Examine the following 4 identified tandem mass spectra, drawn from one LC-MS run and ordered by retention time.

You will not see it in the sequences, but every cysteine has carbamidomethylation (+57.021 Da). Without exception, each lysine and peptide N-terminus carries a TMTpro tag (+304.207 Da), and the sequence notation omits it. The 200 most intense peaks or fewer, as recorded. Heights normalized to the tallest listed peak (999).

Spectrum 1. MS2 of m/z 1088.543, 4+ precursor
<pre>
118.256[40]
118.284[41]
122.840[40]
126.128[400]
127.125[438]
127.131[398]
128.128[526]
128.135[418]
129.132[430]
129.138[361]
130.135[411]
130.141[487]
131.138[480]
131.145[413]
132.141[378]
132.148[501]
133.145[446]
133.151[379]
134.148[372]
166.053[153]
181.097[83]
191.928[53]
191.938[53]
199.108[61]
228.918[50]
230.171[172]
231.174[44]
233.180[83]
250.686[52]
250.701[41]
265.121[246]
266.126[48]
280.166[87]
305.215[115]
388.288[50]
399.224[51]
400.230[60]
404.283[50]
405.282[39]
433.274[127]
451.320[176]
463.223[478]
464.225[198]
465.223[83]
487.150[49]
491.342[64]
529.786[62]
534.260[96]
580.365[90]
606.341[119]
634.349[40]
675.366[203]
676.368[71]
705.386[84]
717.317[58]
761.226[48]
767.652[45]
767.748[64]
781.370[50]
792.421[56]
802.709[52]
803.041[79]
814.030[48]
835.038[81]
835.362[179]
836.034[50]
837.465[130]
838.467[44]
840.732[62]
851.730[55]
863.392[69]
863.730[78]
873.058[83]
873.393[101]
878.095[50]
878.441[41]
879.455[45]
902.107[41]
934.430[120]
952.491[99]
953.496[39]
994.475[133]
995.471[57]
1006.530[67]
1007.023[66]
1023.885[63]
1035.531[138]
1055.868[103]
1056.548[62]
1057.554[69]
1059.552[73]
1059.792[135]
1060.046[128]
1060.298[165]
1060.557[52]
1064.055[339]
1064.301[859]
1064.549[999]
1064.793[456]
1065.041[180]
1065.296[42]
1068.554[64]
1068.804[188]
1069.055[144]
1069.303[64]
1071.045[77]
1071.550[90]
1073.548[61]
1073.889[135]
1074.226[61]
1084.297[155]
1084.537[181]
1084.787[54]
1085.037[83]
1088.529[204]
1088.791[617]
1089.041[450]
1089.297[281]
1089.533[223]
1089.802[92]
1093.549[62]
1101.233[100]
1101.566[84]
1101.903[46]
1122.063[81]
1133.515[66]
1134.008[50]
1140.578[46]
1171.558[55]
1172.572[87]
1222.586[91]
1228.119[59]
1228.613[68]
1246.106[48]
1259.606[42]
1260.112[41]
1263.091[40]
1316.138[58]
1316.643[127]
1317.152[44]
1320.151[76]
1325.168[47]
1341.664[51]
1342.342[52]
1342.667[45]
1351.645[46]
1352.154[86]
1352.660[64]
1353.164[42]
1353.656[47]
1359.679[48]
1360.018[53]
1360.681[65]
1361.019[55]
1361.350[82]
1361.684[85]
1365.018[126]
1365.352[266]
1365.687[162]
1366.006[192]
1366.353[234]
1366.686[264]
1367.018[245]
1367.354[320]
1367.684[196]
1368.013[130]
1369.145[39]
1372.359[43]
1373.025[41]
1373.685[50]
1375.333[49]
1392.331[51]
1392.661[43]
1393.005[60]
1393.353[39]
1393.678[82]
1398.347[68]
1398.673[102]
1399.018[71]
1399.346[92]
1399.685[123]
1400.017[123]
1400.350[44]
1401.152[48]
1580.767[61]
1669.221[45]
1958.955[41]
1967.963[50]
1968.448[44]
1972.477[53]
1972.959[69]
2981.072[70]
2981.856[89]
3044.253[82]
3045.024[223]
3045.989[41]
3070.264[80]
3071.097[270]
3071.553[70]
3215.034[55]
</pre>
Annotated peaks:
m/z 451.320: y(1)
m/z 580.365: y(2)
m/z 837.465: y(4)
m/z 952.491: y(5)
m/z 1133.515: y(6)
m/z 433.274: b(1)
m/z 634.349: b(3)
m/z 705.386: b(4)
m/z 792.421: b(5)
m/z 879.455: b(6)
m/z 994.475: b(7)
m/z 1093.549: b(8)
m/z 1222.586: b(9)
m/z 1006.530: b(13)^2
m/z 1071.045: b(14)^2
m/z 1228.119: b(17)^2
m/z 1073.548: b(21)^3
m/z 1035.531: y(6)-H3PO4
m/z 1064.055: prec-H3PO4^4
m/z 1084.297: prec-NH3^4
m/z 305.215: intact tag
m/z 126.128: tag reporter
m/z 127.125: tag reporter
m/z 127.131: tag reporter
m/z 128.128: tag reporter
m/z 128.135: tag reporter
m/z 129.132: tag reporter
m/z 129.138: tag reporter
m/z 130.135: tag reporter
m/z 130.141: tag reporter
m/z 131.138: tag reporter
m/z 131.145: tag reporter
m/z 132.141: tag reporter
m/z 132.148: tag reporter
m/z 133.145: tag reporter
m/z 133.151: tag reporter
m/z 134.148: tag reporter
m/z 838.467: y(4)+i
m/z 953.496: y(5)+i
m/z 995.471: b(7)+i
m/z 1064.301: prec-H3PO4^4+i
m/z 1064.549: prec-H3PO4^4+2i
m/z 1064.793: prec-H3PO4^4+3i
m/z 1071.550: b(14)^2+i
m/z 1073.889: b(21)^3+i
m/z 1074.226: b(21)^3+2i
m/z 1228.613: b(17)^2+i
Suggested sequence: QSNASSDVEVEEKETNVSKEDT[Phospho]DQEEK
Confidence: probable, 85%
Lower-ranked matches: QSNASSDVEVEEKETNVS[Phospho]KEDTDQEEK (unlikely, 10%)
Same sequence; the site is what is uncertain.
Elemental formula: C153[13C]28H297N38[15N]8O73P; Cleavages seen: 16 of 26; Taxon: Mus musculus; Precursor neutral mass: 4350.143 Da; Order not fixed by the main ion series: S2-N3, V10-K13, T15-V17, S18-D21, Q24-E25

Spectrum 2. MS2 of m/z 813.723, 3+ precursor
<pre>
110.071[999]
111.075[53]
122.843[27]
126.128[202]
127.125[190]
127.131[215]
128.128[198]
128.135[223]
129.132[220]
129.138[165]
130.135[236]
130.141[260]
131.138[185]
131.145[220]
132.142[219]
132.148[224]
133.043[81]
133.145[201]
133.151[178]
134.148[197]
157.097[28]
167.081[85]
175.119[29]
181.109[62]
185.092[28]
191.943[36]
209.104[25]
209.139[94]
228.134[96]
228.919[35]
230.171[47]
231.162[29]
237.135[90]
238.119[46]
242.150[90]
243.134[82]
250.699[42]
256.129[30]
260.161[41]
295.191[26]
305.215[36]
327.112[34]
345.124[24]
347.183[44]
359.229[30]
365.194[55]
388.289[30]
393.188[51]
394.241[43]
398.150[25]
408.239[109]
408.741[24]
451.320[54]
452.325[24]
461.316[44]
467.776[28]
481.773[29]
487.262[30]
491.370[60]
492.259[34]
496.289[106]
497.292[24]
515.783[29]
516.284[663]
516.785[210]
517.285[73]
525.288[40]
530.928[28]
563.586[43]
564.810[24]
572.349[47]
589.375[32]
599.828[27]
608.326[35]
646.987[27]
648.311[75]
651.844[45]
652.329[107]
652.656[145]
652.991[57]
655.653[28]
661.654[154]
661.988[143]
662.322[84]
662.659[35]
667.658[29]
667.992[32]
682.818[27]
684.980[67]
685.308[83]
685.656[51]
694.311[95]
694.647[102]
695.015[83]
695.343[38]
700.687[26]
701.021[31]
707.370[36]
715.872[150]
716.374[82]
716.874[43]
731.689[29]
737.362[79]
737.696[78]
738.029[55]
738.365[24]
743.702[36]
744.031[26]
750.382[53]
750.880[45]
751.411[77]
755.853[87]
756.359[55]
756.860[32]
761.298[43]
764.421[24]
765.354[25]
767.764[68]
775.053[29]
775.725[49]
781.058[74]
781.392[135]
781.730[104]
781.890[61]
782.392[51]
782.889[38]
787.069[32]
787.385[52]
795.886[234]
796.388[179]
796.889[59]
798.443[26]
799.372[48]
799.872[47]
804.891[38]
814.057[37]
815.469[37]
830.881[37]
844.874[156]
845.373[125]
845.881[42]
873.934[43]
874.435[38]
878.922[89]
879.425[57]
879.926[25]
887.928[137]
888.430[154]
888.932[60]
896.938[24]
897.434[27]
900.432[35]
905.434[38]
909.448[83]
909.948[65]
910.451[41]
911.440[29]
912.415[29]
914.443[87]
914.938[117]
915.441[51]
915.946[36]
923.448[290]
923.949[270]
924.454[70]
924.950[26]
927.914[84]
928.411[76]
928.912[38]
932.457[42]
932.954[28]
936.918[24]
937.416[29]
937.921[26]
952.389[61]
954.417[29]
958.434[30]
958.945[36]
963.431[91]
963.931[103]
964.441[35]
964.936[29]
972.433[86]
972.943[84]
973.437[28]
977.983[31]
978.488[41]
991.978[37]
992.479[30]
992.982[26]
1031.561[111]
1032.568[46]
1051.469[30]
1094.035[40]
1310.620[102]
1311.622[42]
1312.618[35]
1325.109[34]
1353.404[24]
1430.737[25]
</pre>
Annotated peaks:
m/z 260.161: y(2)
m/z 359.229: y(3)
m/z 496.289: y(4)
m/z 751.411: y(7)
m/z 911.440: y(8)
m/z 1310.620: y(12)
m/z 461.316: b(1)
m/z 231.162: b(1)^2
m/z 589.375: b(2)
m/z 295.191: b(2)^2
m/z 815.469: b(4)
m/z 408.239: b(4)^2
m/z 481.773: b(5)^2
m/z 844.874: b(11)^2
m/z 936.918: b(13)^2
m/z 972.433: b(14)^2
m/z 242.150: y(2)-H2O
m/z 243.134: y(2)-NH3
m/z 572.349: b(2)-NH3
m/z 798.443: b(4)-NH3
m/z 1031.561: b(6)-H3PO4
m/z 516.284: b(6)-H3PO4^2
m/z 564.810: b(7)-H3PO4^2
m/z 608.326: b(8)-H3PO4^2
m/z 648.311: b(8)-H2O^2
m/z 651.844: b(9)-H3PO4^2
m/z 1430.737: b(10)-H3PO4
m/z 715.872: b(10)-H3PO4^2
m/z 755.853: b(10)-H2O^2
m/z 795.886: b(11)-H3PO4^2
m/z 887.928: b(13)-H3PO4^2
m/z 927.914: b(13)-H2O^2
m/z 923.448: b(14)-H3PO4^2
m/z 963.431: b(14)-H2O^2
m/z 991.978: b(15)-H3PO4^2
m/z 781.058: prec-H3PO4^3
m/z 157.097: int PS-CO
m/z 167.081: int PS-H2O
m/z 181.109: int AH-CO
m/z 185.092: int PS
m/z 209.104: int AH
m/z 209.139: int HV-CO
m/z 228.134: int VQ
m/z 237.135: int HV
m/z 238.119: int PSA-H2O
m/z 256.129: int PSA
m/z 327.112: int CPS-H2O
m/z 345.124: int CPS
m/z 365.194: int HVQ
m/z 393.188: int PSAH
m/z 492.259: int PSAHV
m/z 110.071: Imm-H
m/z 133.043: Imm-C(cam)
m/z 305.215: intact tag
m/z 126.128: tag reporter
m/z 127.125: tag reporter
m/z 127.131: tag reporter
m/z 128.128: tag reporter
m/z 128.135: tag reporter
m/z 129.132: tag reporter
m/z 129.138: tag reporter
m/z 130.135: tag reporter
m/z 130.141: tag reporter
m/z 131.138: tag reporter
m/z 131.145: tag reporter
m/z 132.142: tag reporter
m/z 132.148: tag reporter
m/z 133.145: tag reporter
m/z 133.151: tag reporter
m/z 134.148: tag reporter
m/z 111.075: Imm-H+i
m/z 408.741: b(4)^2+i
m/z 497.292: y(4)+i
m/z 516.785: b(6)-H3PO4^2+i
m/z 517.285: b(6)-H3PO4^2+2i
m/z 716.374: b(10)-H3PO4^2+i
m/z 716.874: b(10)-H3PO4^2+2i
m/z 756.359: b(10)-H2O^2+i
m/z 756.860: b(10)-H2O^2+2i
m/z 781.392: prec-H3PO4^3+i
m/z 781.730: prec-H3PO4^3+2i
m/z 796.388: b(11)-H3PO4^2+i
m/z 796.889: b(11)-H3PO4^2+2i
m/z 845.373: b(11)^2+i
m/z 845.881: b(11)^2+2i
m/z 888.430: b(13)-H3PO4^2+i
m/z 888.932: b(13)-H3PO4^2+2i
m/z 923.949: b(14)-H3PO4^2+i
m/z 924.454: b(14)-H3PO4^2+2i
m/z 924.950: b(14)-H3PO4^2+3i
m/z 928.411: b(13)-H2O^2+i
m/z 928.912: b(13)-H2O^2+2i
m/z 937.416: b(13)^2+i
m/z 937.921: b(13)^2+2i
m/z 963.931: b(14)-H2O^2+i
m/z 964.441: b(14)-H2O^2+2i
m/z 964.936: b(14)-H2O^2+3i
m/z 972.943: b(14)^2+i
m/z 973.437: b(14)^2+2i
m/z 992.479: b(15)-H3PO4^2+i
m/z 992.982: b(15)-H3PO4^2+2i
m/z 1032.568: b(6)-H3PO4+i
m/z 1311.622: y(12)+i
m/z 1312.618: y(12)+2i
Suggested sequence: RQPEFS[Phospho]PSSQCPSAHVQL
Confidence: confident, 99%
Elemental formula: C95[13C]7H161N28[15N]2O35PS; Cleavages seen: 11 of 17; Taxon: Mus musculus; Precursor neutral mass: 2438.147 Da; Order not fixed by the main ion series: P3-E4, P7-Q10, P12-S13, Q17-L18

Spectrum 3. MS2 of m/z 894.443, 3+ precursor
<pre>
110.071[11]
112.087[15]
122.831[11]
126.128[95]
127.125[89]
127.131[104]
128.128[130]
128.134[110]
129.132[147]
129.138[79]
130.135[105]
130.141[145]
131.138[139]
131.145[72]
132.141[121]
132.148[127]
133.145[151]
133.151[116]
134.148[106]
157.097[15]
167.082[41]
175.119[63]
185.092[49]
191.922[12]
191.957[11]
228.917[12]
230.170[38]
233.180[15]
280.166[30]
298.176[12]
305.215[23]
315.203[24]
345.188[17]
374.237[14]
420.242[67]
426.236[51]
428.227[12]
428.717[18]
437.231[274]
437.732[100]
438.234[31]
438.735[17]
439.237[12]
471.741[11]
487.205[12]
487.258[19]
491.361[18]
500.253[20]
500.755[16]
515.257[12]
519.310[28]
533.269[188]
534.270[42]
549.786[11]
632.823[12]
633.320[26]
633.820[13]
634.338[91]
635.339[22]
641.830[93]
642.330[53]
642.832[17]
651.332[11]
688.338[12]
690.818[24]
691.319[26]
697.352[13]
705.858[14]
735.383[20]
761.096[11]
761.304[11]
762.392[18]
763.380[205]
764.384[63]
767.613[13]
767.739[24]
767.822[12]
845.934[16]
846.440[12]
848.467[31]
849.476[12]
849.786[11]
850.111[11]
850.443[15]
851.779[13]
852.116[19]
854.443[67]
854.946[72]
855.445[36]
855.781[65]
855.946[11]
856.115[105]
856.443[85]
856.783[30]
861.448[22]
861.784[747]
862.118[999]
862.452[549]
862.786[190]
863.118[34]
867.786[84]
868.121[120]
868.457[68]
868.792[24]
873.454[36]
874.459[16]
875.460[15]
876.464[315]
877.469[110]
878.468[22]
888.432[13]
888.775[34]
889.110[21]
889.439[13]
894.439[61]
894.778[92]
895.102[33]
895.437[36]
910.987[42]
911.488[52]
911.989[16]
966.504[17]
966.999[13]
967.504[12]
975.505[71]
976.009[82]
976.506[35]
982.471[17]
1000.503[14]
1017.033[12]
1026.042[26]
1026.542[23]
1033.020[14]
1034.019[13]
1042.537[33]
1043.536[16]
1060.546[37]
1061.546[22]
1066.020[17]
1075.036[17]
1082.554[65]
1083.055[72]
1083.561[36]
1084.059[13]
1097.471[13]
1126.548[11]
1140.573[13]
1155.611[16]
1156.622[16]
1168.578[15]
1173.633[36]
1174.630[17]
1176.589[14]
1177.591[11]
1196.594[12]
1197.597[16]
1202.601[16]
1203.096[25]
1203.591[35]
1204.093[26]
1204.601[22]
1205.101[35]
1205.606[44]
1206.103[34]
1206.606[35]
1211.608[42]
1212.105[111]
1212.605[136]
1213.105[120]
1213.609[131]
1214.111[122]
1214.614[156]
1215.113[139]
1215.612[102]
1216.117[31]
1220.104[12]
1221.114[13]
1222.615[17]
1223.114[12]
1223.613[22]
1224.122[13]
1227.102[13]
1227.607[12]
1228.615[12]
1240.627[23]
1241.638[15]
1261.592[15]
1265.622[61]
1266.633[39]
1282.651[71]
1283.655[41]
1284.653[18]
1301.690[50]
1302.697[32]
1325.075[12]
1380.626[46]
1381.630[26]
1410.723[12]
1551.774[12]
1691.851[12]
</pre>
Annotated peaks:
m/z 175.119: y(1)
m/z 533.269: y(5)
m/z 345.188: y(6)^2
m/z 873.454: y(8)
m/z 437.231: y(8)^2
m/z 1097.471: y(10)
m/z 1380.626: y(13)
m/z 690.818: y(13)^2
m/z 420.242: b(1)
m/z 519.310: b(2)
m/z 634.338: b(3)
m/z 763.380: b(4)
m/z 876.464: b(5)
m/z 1060.546: b(7)
m/z 1173.633: b(8)
m/z 1301.690: b(9)
m/z 1075.036: b(17)^2
m/z 515.257: y(5)-H2O
m/z 428.227: y(8)-H2O^2
m/z 428.717: y(8)-NH3^2
m/z 471.741: y(9)-H3PO4^2
m/z 500.253: y(10)-H3PO4^2
m/z 549.786: y(11)-H3PO4^2
m/z 1282.651: y(13)-H3PO4
m/z 641.830: y(13)-H3PO4^2
m/z 705.858: y(14)-H3PO4^2
m/z 854.443: y(17)-H3PO4^2
m/z 910.987: y(18)-H3PO4^2
m/z 975.505: y(19)-H3PO4^2
m/z 1033.020: y(20)-H3PO4^2
m/z 1082.554: y(21)-H3PO4^2
m/z 1042.537: b(7)-H2O
m/z 1026.042: b(17)-H3PO4^2
m/z 1066.020: b(17)-H2O^2
m/z 735.383: a(4)
m/z 848.467: a(5)
m/z 861.784: prec-H3PO4^3
m/z 888.432: prec-H2O^3
m/z 888.775: prec-NH3^3
m/z 894.439: prec^3
m/z 157.097: int VG
m/z 167.082: int PS-H2O
m/z 185.092: int PS
m/z 280.166: int LPS-H2O
m/z 298.176: int LPS
m/z 426.236: int PSLQ
m/z 112.087: Imm-R-NH3
m/z 305.215: intact tag
m/z 126.128: tag reporter
m/z 127.125: tag reporter
m/z 127.131: tag reporter
m/z 128.128: tag reporter
m/z 128.134: tag reporter
m/z 129.132: tag reporter
m/z 129.138: tag reporter
m/z 130.135: tag reporter
m/z 130.141: tag reporter
m/z 131.138: tag reporter
m/z 131.145: tag reporter
m/z 132.141: tag reporter
m/z 132.148: tag reporter
m/z 133.145: tag reporter
m/z 133.151: tag reporter
m/z 134.148: tag reporter
m/z 437.732: y(8)^2+i
m/z 438.234: y(8)^2+2i
m/z 438.735: y(8)^2+3i
m/z 500.755: y(10)-H3PO4^2+i
m/z 534.270: y(5)+i
m/z 635.339: b(3)+i
m/z 642.330: y(13)-H3PO4^2+i
m/z 642.832: y(13)-H3PO4^2+2i
m/z 691.319: y(13)^2+i
m/z 764.384: b(4)+i
m/z 849.476: a(5)+i
m/z 854.946: y(17)-H3PO4^2+i
m/z 855.445: y(17)-H3PO4^2+2i
m/z 855.946: y(17)-H3PO4^2+3i
m/z 862.118: prec-H3PO4^3+i
m/z 862.452: prec-H3PO4^3+2i
m/z 862.786: prec-H3PO4^3+3i
m/z 874.459: y(8)+i
m/z 875.460: y(8)+2i
m/z 877.469: b(5)+i
m/z 878.468: b(5)+2i
m/z 889.110: prec-NH3^3+i
m/z 889.439: prec-NH3^3+2i
m/z 894.778: prec^3+i
m/z 911.488: y(18)-H3PO4^2+i
m/z 911.989: y(18)-H3PO4^2+2i
m/z 976.009: y(19)-H3PO4^2+i
m/z 976.506: y(19)-H3PO4^2+2i
m/z 1026.542: b(17)-H3PO4^2+i
m/z 1043.536: b(7)-H2O+i
m/z 1061.546: b(7)+i
m/z 1083.055: y(21)-H3PO4^2+i
m/z 1083.561: y(21)-H3PO4^2+2i
m/z 1084.059: y(21)-H3PO4^2+3i
m/z 1174.630: b(8)+i
m/z 1283.655: y(13)-H3PO4+i
m/z 1284.653: y(13)-H3PO4+2i
m/z 1302.697: b(9)+i
m/z 1381.630: y(13)+i
Suggested sequence: DVDELPSLQPSVGS[Phospho]PSRPSSSR
Confidence: confident, 99%
Elemental formula: C103[13C]7H183N30[15N]2O43P; Cleavages seen: 13 of 21; Taxon: Mus musculus; Precursor neutral mass: 2680.307 Da; Order not fixed by the main ion series: P6-S7, P10-V12, G13-S14, P15-S16, P18-S21

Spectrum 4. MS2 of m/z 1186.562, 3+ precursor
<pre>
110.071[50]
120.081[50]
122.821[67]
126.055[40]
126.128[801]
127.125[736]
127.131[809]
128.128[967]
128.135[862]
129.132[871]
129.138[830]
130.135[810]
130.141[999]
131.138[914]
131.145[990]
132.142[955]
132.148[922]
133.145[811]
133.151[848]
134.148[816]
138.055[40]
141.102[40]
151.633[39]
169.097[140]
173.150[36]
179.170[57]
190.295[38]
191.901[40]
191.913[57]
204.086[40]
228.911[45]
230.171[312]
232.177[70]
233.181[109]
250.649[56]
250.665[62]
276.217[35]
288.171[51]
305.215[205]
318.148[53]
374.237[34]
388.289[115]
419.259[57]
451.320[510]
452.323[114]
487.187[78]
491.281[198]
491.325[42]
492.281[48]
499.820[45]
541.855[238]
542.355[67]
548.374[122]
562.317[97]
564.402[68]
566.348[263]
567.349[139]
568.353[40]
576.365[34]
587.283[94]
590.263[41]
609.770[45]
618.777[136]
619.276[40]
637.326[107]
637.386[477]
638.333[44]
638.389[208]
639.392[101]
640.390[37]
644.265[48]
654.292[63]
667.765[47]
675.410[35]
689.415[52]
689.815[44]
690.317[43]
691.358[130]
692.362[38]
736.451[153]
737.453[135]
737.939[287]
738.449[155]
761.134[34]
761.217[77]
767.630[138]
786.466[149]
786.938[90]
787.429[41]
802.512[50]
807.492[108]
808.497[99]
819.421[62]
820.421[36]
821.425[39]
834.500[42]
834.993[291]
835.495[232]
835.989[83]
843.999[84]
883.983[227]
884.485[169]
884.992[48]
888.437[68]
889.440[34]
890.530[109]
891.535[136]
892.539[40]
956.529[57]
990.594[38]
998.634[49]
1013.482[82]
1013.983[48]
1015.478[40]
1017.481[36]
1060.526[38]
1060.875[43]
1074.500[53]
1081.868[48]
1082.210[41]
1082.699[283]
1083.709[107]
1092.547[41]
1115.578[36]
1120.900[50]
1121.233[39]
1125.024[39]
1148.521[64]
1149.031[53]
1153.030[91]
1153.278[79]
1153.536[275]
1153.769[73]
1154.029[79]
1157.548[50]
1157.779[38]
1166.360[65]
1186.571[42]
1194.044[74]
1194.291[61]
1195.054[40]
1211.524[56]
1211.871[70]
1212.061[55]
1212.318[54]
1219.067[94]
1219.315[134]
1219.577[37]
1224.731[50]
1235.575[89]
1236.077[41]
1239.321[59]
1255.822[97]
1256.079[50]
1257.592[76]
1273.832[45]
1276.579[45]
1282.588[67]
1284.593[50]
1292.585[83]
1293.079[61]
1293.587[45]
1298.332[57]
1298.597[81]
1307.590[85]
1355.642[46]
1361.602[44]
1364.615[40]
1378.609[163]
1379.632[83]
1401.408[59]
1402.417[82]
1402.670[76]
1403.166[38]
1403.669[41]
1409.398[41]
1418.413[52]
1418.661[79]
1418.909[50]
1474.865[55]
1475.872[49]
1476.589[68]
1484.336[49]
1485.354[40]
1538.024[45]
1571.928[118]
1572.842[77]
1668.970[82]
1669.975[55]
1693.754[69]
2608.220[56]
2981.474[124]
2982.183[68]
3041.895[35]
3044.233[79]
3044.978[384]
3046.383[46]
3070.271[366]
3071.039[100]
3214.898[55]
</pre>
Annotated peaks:
m/z 451.320: y(1)
m/z 548.374: y(2)
m/z 1082.699: y(7)
m/z 541.855: y(7)^2
m/z 1572.842: y(11)
m/z 786.938: y(11)^2
m/z 883.983: y(13)^2
m/z 644.265: b(3)
m/z 1476.589: b(15)
m/z 576.365: y(8)-H3PO4^2
m/z 689.415: y(10)-H3PO4^2
m/z 1474.865: y(11)-H3PO4
m/z 737.939: y(11)-H3PO4^2
m/z 1571.928: y(12)-H3PO4
m/z 786.466: y(12)-H3PO4^2
m/z 1668.970: y(13)-H3PO4
m/z 834.993: y(13)-H3PO4^2
m/z 1307.590: b(14)-H3PO4
m/z 1378.609: b(15)-H3PO4
m/z 1693.754: b(18)-H3PO4
m/z 1186.571: prec^3
m/z 120.081: Imm-F
m/z 305.215: intact tag
m/z 126.128: tag reporter
m/z 127.125: tag reporter
m/z 127.131: tag reporter
m/z 128.128: tag reporter
m/z 128.135: tag reporter
m/z 129.132: tag reporter
m/z 129.138: tag reporter
m/z 130.135: tag reporter
m/z 130.141: tag reporter
m/z 131.138: tag reporter
m/z 131.145: tag reporter
m/z 132.142: tag reporter
m/z 132.148: tag reporter
m/z 133.145: tag reporter
m/z 133.151: tag reporter
m/z 134.148: tag reporter
m/z 452.323: y(1)+i
m/z 542.355: y(7)^2+i
m/z 835.495: y(13)-H3PO4^2+i
m/z 884.485: y(13)^2+i
m/z 884.992: y(13)^2+2i
m/z 1083.709: y(7)+i
m/z 1475.872: y(11)-H3PO4+i
m/z 1669.975: y(13)-H3PO4+i
Suggested sequence: S[Phospho]GDSSGSGSGGGGAAPAFPPPPES[Phospho]PPALRPK
Confidence: probable, 85%
Elemental formula: C136[13C]14H237N37[15N]4O54P2; Cleavages seen: 7 of 30; Taxon: Mus musculus; Precursor neutral mass: 3556.664 Da; Order not fixed by the main ion series: S1-D3, S4-A15, P16-F18, P21-S24, P25-R29

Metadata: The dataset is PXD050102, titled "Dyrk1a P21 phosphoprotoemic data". The biological source of the sample is Mus musculus. The study characterises knock-in mice carrying a human autism-linked Dyrk1a frameshift mutation (I48K) and tests whether early chronic lithium treatment rescues their phenotypes. Whole-brain phospho-proteomes were compared between wild-type and mutant mice, vehicle- or lithium-treated, at postnatal day 21. Only two fraction runs are deposited, so each run likely holds several conditions. Whole brains snap-frozen, trypsin-digested, fractionated by solid-phase extraction; phosphopeptides enriched by site-specific antibody immunoaffinity (protein A beads); LC-MS/MS on Orbitrap Fusion. The sample: material: whole brain; time: postnatal day 21; extract: phosphopeptide immunoaffinity enrichment. The peptides come from proteins digested with trypsin. The fragmentation method was HCD, and the measurements were made on Orbitrap Fusion.